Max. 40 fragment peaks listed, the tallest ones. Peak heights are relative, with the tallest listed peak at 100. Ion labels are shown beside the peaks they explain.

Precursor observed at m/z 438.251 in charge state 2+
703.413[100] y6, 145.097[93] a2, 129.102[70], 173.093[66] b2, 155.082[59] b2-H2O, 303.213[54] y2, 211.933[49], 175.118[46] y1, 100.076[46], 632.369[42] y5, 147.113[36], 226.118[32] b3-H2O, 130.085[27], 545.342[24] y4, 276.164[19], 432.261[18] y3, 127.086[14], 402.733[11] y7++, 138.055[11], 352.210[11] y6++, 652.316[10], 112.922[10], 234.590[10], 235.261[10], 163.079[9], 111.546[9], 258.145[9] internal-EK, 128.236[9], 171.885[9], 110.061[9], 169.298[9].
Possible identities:
1) ATASLEKR	99%
Elemental formula: C36H66N12O13; Explained intensity: 61%; Source protein: NADH dehydrogenase-like protein YjlD (yjlD, P80861)

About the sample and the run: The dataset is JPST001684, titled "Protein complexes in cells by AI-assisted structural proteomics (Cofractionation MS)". The biological material was derived from Bacillus subtilis subsp. subtilis str. 168. Conditions of this sample: strain: 168. Protein digestion was performed with trypsin. Mass spectrometer: Q Exactive.